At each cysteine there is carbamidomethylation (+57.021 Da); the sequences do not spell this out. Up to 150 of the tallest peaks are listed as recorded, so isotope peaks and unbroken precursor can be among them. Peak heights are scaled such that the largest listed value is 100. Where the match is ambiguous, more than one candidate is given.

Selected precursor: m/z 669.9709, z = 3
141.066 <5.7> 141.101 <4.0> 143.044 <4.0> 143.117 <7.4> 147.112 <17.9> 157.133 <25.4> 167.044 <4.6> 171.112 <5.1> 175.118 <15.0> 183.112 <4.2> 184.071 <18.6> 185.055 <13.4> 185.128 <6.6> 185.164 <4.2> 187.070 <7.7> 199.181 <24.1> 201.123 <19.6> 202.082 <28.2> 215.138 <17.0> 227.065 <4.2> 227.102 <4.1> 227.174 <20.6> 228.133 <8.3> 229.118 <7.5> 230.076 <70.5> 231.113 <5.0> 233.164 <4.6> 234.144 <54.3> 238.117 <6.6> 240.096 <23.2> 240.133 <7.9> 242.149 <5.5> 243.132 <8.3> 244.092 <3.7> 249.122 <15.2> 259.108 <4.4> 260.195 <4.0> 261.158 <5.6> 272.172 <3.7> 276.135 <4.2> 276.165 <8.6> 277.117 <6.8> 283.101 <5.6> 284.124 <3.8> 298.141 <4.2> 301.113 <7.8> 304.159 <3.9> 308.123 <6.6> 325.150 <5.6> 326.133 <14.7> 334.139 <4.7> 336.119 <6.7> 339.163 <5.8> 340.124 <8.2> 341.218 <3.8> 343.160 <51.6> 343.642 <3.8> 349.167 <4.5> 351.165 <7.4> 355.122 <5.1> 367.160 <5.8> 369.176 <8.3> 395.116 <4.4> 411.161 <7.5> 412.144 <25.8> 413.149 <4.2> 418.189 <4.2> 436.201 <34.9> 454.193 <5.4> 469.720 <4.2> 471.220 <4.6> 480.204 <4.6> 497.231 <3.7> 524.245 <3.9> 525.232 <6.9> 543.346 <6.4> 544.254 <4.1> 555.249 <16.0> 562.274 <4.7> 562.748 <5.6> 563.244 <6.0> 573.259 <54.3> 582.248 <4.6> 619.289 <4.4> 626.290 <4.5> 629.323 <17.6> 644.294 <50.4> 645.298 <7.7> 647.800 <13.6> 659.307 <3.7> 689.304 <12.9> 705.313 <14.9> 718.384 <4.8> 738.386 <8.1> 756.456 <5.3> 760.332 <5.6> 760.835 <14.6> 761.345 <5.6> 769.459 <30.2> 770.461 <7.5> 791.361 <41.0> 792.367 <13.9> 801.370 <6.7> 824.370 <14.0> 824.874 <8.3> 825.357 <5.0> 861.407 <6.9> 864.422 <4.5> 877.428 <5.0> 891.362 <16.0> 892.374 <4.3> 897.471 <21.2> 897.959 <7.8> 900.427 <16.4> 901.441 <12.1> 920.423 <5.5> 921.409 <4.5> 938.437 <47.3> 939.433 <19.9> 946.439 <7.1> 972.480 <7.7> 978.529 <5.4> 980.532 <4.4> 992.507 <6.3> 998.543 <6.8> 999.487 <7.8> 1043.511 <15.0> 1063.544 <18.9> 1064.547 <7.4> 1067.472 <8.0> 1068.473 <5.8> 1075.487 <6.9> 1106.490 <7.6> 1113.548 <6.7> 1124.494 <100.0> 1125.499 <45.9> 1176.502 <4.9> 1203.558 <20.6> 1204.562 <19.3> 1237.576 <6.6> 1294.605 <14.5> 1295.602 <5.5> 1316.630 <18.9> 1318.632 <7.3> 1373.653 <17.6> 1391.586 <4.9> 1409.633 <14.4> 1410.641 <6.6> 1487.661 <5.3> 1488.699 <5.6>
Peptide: NDLQQDGIGEFFAHSDSK
Posterior probability: 99%
Competing matches: none
Chemical formula: C86H126N24O32
Calculated monoisotopic mass: 2006.8970 Da
Error: -3.0 ppm
Explained intensity: 55%
Bond coverage: 16 of 17
Precursor neutral mass: 2006.891 Da
Residues whose order the peaks leave open: N1-D2
Fragment annotation: int GI-CO at 143.117; y1+ at 147.112; int GI at 171.112; int GE at 187.070; int DL-CO at 201.123; a2+ at 202.082; int GIG at 228.133; int DL at 229.118; b2+ at 230.076; y2+ at 234.144; int LQ at 242.149; int QD at 244.092; int EF-CO at 249.122; int EF-H2O at 259.108; int EF at 277.117; int QDG at 301.113; b3-H2O+ at 325.150; b3-NH3+ at 326.133; int GEF at 334.139; int HSD at 340.124; b3+ at 343.160; y3+ at 349.167; int AHSD at 411.161; y4-H2O+ at 418.189; y4+ at 436.201; b4-NH3+ at 454.193; y8++ at 469.720; b4+ at 471.220; y9-H2O++ at 525.232; y5-H2O+ at 555.249; y10++ at 562.748; y5+ at 573.259; b5-NH3+ at 582.248; y11++ at 619.289; y6-H2O+ at 626.290; y6+ at 644.294; y6+ 13C at 645.298; y12++ at 647.800; y13++ at 705.313; y14-H2O++ at 760.332; y14-NH3++ at 760.835; y7+ at 791.361; y7+ 13C at 792.367; y15-H2O++ at 824.370; y15-H2O++ 13C at 824.874; y8-H2O+ at 920.423; y8-NH3+ at 921.409; y8+ at 938.437; y8+ 13C at 939.433; y9+ at 1067.472; y9+ 13C at 1068.473; y10-H2O+ at 1106.490; y10+ at 1124.494; y10+ 13C at 1125.499; y11+ at 1237.576; y12+ at 1294.605; y12+ 13C at 1295.602; y13+ at 1409.633; y13+ 13C at 1410.641

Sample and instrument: Material from Mytilus edulis was analysed. Experimental condition: material: digestive gland mitochondria; extract: phosphoprotein enrichment; treatment: hypoxia-reoxygenation (10 min anoxia, 15 min reoxygenation). The digesting enzyme was trypsin. Data were collected on Q Exactive.